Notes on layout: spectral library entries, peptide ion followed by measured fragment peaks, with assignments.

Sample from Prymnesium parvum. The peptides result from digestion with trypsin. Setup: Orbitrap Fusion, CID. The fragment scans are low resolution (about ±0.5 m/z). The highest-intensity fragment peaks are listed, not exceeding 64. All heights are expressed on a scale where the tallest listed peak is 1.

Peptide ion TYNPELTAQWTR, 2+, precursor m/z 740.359
237.06, 0.052 = a2 / 265.11, 0.110 = b2 / 314.16, 0.071 / 356.21, 0.046 / 385.12, 0.076 / 403.28, 0.053 /
424.09, 0.038 / 454.15, 0.050 / 462.26, 0.138 = y3 / 492.09, 0.041 / 504.07, 0.040 / 513.06, 0.102 /
513.40, 0.069 / 526.39, 0.041 / 548.18, 0.050 / 603.49, 0.043 / 608.27, 0.339 = y10^2+ / 610.48, 0.061 /
625.63, 0.191 / 626.30, 1.000 / 627.29, 0.119 / 630.65, 0.043 / 639.85, 0.057 / 656.98, 0.039 /
658.66, 0.039 / 661.40, 0.098 = y5 / 667.38, 0.046 / 675.41, 0.040 / 686.18, 0.049 / 688.89, 0.041 /
699.36, 0.047 / 703.94, 0.069 / 704.37, 0.044 / 708.26, 0.062 / 709.31, 0.042 / 717.48, 0.106 /
718.31, 0.071 / 721.16, 0.066 / 722.30, 0.168 / 723.06, 0.039 / 723.42, 0.045 / 729.75, 0.051 /
730.81, 0.119 / 731.37, 0.274 = precursor-H2O^2+ / 731.95, 0.161 / 734.21, 0.070 / 762.28, 0.176 = y6 / 818.22, 0.039 /
819.33, 0.047 = b7 / 864.44, 0.043 / 873.30, 0.042 = b8-NH3 / 873.75, 0.042 / 875.71, 0.072 / 908.76, 0.047 /
917.46, 0.053 / 938.33, 0.046 / 946.55, 0.044 / 962.22, 0.044 / 988.63, 0.061 / 1004.29, 0.044 /
1018.43, 0.062 = b9 / 1101.63, 0.685 = y9 / 1192.39, 0.055 / 1215.52, 0.156 = y10
Confidence: 99%